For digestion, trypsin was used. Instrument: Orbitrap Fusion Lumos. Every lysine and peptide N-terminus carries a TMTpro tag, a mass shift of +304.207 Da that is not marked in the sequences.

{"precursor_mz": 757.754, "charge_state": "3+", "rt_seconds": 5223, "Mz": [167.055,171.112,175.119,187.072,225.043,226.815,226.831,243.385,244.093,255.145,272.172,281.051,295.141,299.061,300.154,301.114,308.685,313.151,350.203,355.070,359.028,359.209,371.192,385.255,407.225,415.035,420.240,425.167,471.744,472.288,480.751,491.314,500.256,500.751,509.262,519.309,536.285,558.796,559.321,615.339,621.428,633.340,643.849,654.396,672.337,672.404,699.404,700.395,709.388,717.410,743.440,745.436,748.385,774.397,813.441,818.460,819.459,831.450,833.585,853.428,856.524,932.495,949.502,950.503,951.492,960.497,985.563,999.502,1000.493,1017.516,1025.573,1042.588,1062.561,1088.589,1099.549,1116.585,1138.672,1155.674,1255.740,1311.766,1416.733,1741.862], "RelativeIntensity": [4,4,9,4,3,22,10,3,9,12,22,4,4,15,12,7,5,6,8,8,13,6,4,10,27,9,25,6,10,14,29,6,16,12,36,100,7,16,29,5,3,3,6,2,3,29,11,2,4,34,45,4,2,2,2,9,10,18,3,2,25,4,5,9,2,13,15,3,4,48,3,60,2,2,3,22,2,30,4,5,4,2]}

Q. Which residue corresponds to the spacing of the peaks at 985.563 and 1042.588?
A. Gap: 57.025 | Match: glycine (G) | Residue mass: 57.021

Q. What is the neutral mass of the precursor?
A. Neutral mass: 2270.240 Da; formula: (m/z − 1.00728) × 3.

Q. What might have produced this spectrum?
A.
1) DVPTNEGVLGEIALSSLPR 99%

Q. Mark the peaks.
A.
mz,ion
519.309,b2
1042.588,y10
1017.516,b7
743.440,y7
717.410,b4
1155.674,y11
672.404,y6
559.321,y5
856.524,y8
420.240,b1
272.172,y2
1116.585,b8
831.450,b5
985.563,y9
472.288,y4
960.497,b6
300.154,internal LGE
255.145,y2-NH3
699.404,b4-H2O
385.255,y3
244.093,internal NE
175.119,y1
301.114,internal NEG
491.314,a2
313.151,internal PTN
1311.766,y13
371.192,internal GEIA
187.072,internal EG
1000.493,b7-NH3
295.141,internal PTN-H2O
171.112,internal LG
932.495,a6
1099.549,b8-NH3
999.502,b7-H2O
654.396,y6-H2O
1088.589,a8
813.441,b5-H2O

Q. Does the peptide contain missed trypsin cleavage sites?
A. No, none.

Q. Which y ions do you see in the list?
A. y1, y2, y3, y4, y5, y6, y7, y8, y9, y10, y11 and y13.